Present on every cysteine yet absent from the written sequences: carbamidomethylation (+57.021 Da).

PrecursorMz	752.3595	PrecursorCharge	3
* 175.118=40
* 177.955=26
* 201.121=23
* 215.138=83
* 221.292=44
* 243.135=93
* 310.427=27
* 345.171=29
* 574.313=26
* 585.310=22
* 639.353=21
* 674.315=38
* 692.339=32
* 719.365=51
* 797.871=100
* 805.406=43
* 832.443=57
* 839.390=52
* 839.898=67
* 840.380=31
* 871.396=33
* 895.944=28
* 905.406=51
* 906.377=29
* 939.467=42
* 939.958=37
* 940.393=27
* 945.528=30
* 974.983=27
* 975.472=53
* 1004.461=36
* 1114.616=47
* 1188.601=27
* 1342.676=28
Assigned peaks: 175.118 (y(1) +R) | 574.313 (y(4) +RNE) | 345.171 (y(5)(2+) +D) | 905.406 (y(7) +TD) | 797.871 (y(14)(2+)) | 871.396 (y(15)(2+) +M[Oxidation]) | 243.135 (b(2) +LE) | 215.138 (a(2))
Peptide: LEASLM[Oxidation]GAGYEVLTDDRNER (fairly confident, 90%)
PTMs: oxidation on M6
Calculated mass: 2254.0536 Da
Precursor mass error: +1.4 ppm
Share of listed intensity explained: 32%
Bond coverage: 7 of 19
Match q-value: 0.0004
Protein match: Proline--tRNA ligase (proS, Q04MI4)
Residues: 542-561
Organism: Streptococcus pneumoniae
Neutral mass: 2254.057 Da
Residues whose order the peaks leave open: L1-E2, A3-L5, G7-L13, T14-D15, R17-E19

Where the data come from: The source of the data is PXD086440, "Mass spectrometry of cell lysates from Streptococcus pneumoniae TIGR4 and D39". Organisms in this study: Streptococcus pneumoniae TIGR4 and Streptococcus pneumoniae D39. Experimental condition: strain: TIGR4; genotype: wild type; material: cell lysate; extract: size-exclusion fractions 4-5, >10 kDa, SDS-PAGE band. Proteolysis was carried out with trypsin. Instrument | Q Exactive HF.